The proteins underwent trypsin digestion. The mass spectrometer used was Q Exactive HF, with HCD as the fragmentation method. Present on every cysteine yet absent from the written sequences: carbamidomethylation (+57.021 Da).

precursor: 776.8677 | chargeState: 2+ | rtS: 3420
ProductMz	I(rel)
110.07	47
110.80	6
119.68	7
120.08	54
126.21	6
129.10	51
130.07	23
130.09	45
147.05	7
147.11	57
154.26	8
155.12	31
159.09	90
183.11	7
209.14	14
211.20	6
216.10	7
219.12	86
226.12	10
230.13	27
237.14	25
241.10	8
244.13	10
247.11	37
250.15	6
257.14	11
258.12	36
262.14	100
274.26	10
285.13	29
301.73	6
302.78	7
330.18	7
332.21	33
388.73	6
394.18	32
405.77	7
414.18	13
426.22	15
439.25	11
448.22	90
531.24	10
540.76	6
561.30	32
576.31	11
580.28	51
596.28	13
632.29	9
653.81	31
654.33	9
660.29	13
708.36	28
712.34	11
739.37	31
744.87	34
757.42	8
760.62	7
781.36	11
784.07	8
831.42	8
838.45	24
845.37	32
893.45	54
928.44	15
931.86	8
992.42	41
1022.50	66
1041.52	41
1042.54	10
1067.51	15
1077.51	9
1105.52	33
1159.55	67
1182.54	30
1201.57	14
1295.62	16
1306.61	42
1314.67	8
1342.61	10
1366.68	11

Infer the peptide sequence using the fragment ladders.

Precursor m/z 776.8677 at 2+ works out to 1551.721 Da neutral mass.

Beginning at water plus a proton (19.018), read the y ions from the C-terminus:
y1 147.11: +128.09 = K
y2 262.14: +115.03 = D
y3 448.22: +186.08 = W
y4 561.30: +113.08 = L/I
y ion 893.45: +332.15 = an unread stretch
y ion 1022.50: +129.05 = E
y ion 1159.55: +137.05 = H
y ion 1306.61: +147.06 = F
Remainder from the last y ion to MH+: 246.12 = a gap, perhaps F + V, or M(+15.99) + V

Reading the b ions from the N-terminus, with a proton (1.007) as the start:
b2 247.11: +246.10 = a gap, perhaps M(+15.99) + V
b3 394.18: +147.07 = F
b4 531.24: +137.06 = H
b5 660.29: +129.05 = E
b7 845.37: +185.08 = a gap, perhaps A + N, or G + Q
b8 992.42: +147.05 = F
b9 1105.52: +113.10 = L/I
Beyond the last b ion, up to the whole peptide (MH+, less water): 429.20 = an unread stretch

So far the sequence reads (246.10 Da)FHE(185.08 Da)FLWDK, with masses in place of the unread parts. L stands for leucine or isoleucine, which have the same mass.

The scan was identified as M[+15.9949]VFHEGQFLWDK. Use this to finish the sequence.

The gap of 246.10 is M[+15.9949]V, calculated 246.104.
The gap of 185.08 is GQ, calculated 185.080.
The peptide's calculated mass is 1551.718 Da.

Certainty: very strong, 99%
Identified fragments:
110.07  imm H
120.08  imm F
129.10  y1-H2O
130.09  y1-NH3
147.11  y1
159.09  imm W
183.11  b2-CH4SO
219.12  a2
244.13  y2-H2O
247.11  b2
257.14  int FH-CO
262.14  y2
285.13  int FH
330.18  b3-CH4SO
394.18  b3
414.18  b7-H2O^2
448.22  y3
531.24  b4
561.30  y4
580.28  y9^2
596.28  b5-CH4SO
632.29  a5
653.81  y10^2
660.29  b5
744.87  precursor-CH4SO^2
781.36  b7-CH4SO
845.37  b7
893.45  y7
992.42  b8
1022.50  y8
1041.52  b9-CH4SO
1077.51  a9
1105.52  b9
1159.55  y9
1306.61  y10